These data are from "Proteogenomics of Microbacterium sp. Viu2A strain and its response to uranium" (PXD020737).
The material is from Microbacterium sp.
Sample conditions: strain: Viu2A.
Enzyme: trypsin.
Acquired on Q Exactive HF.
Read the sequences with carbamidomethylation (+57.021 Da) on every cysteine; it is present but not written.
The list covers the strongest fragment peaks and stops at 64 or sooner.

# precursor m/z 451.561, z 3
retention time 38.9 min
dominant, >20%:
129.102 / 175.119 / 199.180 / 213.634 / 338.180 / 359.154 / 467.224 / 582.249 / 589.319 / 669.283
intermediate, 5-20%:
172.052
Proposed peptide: LLKDDVSDEYR (confident, 99%)
Formula: C58H93N15O22
Calculated monoisotopic mass: 1351.6620 Da
Share of listed intensity explained: 58%
Bonds covered: 5 of 10
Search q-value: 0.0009
Measured neutral mass: 1351.661 Da
Labelled peaks:
338.180: y2
199.180: a2
467.224: y3
669.283: y5
582.249: y4
175.119: y1
359.154: int KDD